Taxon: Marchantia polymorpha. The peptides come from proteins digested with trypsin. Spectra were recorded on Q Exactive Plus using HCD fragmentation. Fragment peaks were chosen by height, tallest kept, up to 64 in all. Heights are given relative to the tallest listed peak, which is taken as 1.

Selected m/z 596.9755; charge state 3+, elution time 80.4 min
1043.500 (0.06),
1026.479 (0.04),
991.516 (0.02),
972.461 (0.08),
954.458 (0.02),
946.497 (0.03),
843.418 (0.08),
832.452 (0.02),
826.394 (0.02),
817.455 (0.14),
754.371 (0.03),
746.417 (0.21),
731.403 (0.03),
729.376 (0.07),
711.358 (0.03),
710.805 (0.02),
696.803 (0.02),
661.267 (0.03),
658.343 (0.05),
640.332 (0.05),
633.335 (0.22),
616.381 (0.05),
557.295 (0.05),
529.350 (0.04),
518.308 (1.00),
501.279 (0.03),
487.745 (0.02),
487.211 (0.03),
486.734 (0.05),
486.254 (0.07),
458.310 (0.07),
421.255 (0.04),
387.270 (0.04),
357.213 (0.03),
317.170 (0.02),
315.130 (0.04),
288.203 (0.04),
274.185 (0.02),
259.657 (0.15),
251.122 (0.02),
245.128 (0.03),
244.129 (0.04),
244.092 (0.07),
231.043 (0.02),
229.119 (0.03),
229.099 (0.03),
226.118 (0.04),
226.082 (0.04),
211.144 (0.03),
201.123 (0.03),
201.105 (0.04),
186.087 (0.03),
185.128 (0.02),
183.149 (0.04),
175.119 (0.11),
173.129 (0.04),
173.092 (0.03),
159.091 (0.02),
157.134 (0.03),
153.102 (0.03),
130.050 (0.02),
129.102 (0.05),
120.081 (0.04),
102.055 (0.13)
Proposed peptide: DKLEATANEALDPFVR (almost certain)
Modifications: none
Bond coverage: 14 of 15
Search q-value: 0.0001
Observed mass: 1787.905 Da
Peak labels:
1043.500 (0.06) b10+,
1026.479 (0.04) b10-NH3+,
991.516 (0.02) unknown,
972.461 (0.08) b9+,
954.458 (0.02) b9-H2O+,
946.497 (0.03) y8+,
843.418 (0.08) b8+,
832.452 (0.02) unknown,
826.394 (0.02) b8-NH3+,
817.455 (0.14) y7+,
754.371 (0.03) unknown,
746.417 (0.21) y6+,
731.403 (0.03) unknown,
729.376 (0.07) b7+,
711.358 (0.03) unknown,
710.805 (0.02) unknown,
696.803 (0.02) unknown,
661.267 (0.03) unknown,
658.343 (0.05) b6+,
640.332 (0.05) b6-H2O+,
633.335 (0.22) y5+,
616.381 (0.05) unknown,
557.295 (0.05) b5+,
529.350 (0.04) unknown,
518.308 (1.00) y4+,
501.279 (0.03) y4-NH3+,
487.745 (0.02) unknown,
487.211 (0.03) unknown,
486.734 (0.05) b9++,
486.254 (0.07) b4+,
458.310 (0.07) unknown,
421.255 (0.04) y3+,
387.270 (0.04) unknown,
357.213 (0.03) b3+,
317.170 (0.02) y5++,
315.130 (0.04) internal ANE,
288.203 (0.04) unknown,
274.185 (0.02) y2+,
259.657 (0.15) y4++,
251.122 (0.02) unknown,
245.128 (0.03) internal PF,
244.129 (0.04) b2+,
244.092 (0.07) internal NE,
231.043 (0.02) unknown,
229.119 (0.03) internal LD,
229.099 (0.03) unknown,
226.118 (0.04) b2-H2O+,
226.082 (0.04) internal NE-H2O,
211.144 (0.03) unknown,
201.123 (0.03) internal LD-CO,
201.105 (0.04) unknown,
186.087 (0.03) internal AN,
185.128 (0.02) internal AL,
183.149 (0.04) unknown,
175.119 (0.11) y1+,
173.129 (0.04) unknown,
173.092 (0.03) internal AT,
159.091 (0.02) unknown,
157.134 (0.03) internal AL-CO,
153.102 (0.03) unknown,
130.050 (0.02) unknown,
129.102 (0.05) unknown,
120.081 (0.04) Imm-F,
102.055 (0.13) Imm-E